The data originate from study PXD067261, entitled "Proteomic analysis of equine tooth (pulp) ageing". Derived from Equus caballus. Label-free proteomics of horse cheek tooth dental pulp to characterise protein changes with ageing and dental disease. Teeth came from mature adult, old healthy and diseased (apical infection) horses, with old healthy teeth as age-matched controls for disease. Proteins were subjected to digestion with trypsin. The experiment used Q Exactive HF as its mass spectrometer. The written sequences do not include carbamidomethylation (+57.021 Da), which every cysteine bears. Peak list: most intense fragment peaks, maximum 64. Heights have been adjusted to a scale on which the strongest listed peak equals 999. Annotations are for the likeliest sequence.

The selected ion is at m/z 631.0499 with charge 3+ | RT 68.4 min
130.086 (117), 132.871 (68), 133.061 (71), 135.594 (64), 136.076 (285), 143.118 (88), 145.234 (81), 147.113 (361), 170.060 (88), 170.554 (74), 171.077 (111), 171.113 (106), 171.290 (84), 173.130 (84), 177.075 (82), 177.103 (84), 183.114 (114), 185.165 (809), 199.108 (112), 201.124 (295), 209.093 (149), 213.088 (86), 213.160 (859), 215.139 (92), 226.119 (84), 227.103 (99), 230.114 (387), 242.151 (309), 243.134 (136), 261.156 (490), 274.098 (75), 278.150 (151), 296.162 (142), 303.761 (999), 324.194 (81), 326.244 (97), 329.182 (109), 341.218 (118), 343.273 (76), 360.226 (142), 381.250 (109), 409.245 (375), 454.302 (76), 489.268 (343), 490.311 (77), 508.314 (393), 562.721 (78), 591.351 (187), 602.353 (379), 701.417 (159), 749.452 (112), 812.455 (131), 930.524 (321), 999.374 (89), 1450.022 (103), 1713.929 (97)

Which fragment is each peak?
y1 (147.113) | y2 (261.156) | y3 (360.226) | y4 (489.268) | y5 (602.353) | y6 (701.417) | y8 (930.524) | b2 (213.160) | b3 (326.244) | b4 (454.302) | b7 (749.452) | y1-NH3 (130.086) | y7-NH3 (812.455) | a2 (185.165) | internal PT-CO (171.113) | internal VT-CO (173.130) | internal VT-H2O (183.114) | internal PT (199.108) | internal VT (201.124) | internal TI (215.139) | internal QP (226.119) | internal TQ (230.114) | internal LQ (242.151) | internal IE (243.134) | internal PPT-H2O (278.150) | internal PPT (296.162) | internal VTQ (329.182) | internal VLQ (341.218) | internal PPTI (409.245) | internal PPTIV (508.314)

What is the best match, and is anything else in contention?
IVLQPPTIVTQVIEVNK - very strong

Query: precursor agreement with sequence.
Error in ppm: +4.7 (calculated m/z 631.0469).

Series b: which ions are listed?
b2, b3, b4 and b7.

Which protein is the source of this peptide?
Collagen alpha-3(VI) chain (COL6A3, A0A5F5PTP6), residues 533 to 549.

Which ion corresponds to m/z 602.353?
That peak, m/z 602.353, is y5: the last 5 residues (IEVNK), charge 1+.